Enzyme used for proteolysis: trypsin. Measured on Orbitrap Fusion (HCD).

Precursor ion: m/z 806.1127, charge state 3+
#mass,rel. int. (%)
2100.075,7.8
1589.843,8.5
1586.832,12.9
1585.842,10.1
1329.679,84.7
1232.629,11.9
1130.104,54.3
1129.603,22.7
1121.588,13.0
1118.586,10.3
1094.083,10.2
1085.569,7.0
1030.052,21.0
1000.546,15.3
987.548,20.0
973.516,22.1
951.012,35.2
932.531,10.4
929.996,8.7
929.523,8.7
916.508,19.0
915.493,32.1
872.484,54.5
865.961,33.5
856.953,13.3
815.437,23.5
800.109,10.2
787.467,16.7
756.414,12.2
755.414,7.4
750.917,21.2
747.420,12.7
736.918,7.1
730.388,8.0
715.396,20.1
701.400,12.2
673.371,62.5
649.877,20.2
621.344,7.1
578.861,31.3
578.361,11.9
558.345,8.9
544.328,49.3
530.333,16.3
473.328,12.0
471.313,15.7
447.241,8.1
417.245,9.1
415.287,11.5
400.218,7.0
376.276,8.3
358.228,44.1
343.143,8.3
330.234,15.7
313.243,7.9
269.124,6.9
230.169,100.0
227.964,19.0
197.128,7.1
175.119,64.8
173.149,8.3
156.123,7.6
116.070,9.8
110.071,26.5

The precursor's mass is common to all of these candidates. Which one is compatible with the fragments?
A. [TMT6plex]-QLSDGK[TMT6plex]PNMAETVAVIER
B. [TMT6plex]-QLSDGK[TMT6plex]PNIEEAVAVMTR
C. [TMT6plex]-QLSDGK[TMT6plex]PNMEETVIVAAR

Candidate A, [TMT6plex]-QLSDGK[TMT6plex]PNMAETVAVIER.

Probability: 99%
Fragment matches:
mz,ion
175.119,y1
417.245,y3
787.467,y7
916.508,y8
987.548,y9
1118.586,y10
1232.629,y11
1329.679,y12
872.484,y14^2
929.996,y15^2
973.516,y16^2
1030.052,y17^2
358.228,b1
471.313,b2
558.345,b3
673.371,b4
730.388,b5
544.328,b6^2
649.877,b8^2
715.396,b9^2
750.917,b10^2
815.437,b11^2
865.961,b12^2
915.493,b13^2
951.012,b14^2
1000.546,b15^2
400.218,y3-NH3
856.953,b12-H2O^2
330.234,a1
800.109,p-H2O^3
343.143,int. PNM
415.287,int. GK[TMT6plex]
230.169,intact tag